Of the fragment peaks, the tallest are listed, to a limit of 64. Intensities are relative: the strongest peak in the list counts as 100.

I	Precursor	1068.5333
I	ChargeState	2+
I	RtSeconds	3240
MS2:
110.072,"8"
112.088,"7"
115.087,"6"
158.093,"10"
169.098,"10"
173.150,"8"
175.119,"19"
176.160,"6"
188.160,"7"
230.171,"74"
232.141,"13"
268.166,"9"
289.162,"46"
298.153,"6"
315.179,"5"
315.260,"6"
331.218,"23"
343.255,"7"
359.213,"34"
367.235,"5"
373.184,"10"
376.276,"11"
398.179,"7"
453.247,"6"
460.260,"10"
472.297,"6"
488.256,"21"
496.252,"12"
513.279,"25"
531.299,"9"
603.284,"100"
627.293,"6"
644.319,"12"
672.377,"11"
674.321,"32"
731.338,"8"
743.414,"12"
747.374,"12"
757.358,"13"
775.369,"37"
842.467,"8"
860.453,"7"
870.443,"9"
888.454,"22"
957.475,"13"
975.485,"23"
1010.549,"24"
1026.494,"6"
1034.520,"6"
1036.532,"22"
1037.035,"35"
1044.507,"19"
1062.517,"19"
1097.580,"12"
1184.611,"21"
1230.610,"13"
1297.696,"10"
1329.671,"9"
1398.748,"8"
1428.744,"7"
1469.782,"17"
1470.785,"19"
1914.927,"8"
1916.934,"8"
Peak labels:
y1 175.119
y2 232.141
b1 359.213
b2 488.256
b3 603.284
b4 674.321
b5 775.369
b6 888.454
b7 975.485
b8 1062.517
b10 1230.610
b11 1329.671
b12 1428.744
y1-NH3 158.093
y6-CH4SO 644.319
y10-CH4SO 1010.549
y11-CH4SO 1097.580
y12-CH4SO 1184.611
y13-CH4SO 1297.696
y14-CH4SO 1398.748
y15-CH4SO 1469.782
b5-H2O 757.358
b6-H2O 870.443
b7-H2O 957.475
b8-H2O 1044.507
a1 331.218
a2 460.260
a5 747.374
a6 860.453
a8 1034.520
prec-CH4SO^2 1036.532
int. PA 169.098
int. PAV 268.166
int. PAVV 367.235
imm(R-NH3) 112.088
whole tag 230.171
prec-CH4SO^2+i 1037.035
y15-CH4SO+i 1470.785
ID: (+229.16)-EEDATLSSPAVVM(+15.99)PTMGR
Chance of being right: 0.70
Other possibilities: (+229.16)-EEDATLSSPAVVMPTM(+15.99)GR 0.25
Protein: Methylmalonate-semialdehyde/malonate-semialdehyde dehydrogenase [acylating], mitochondrial (Aldh6a1, Q9EQ20)
Precursor neutral mass: 2135.052 Da

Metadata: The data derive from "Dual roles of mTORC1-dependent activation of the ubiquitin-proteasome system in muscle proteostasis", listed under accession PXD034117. Derived from Mus musculus. The sample: material: skeletal muscle. The protease used was trypsin. The data come from Q Exactive HF.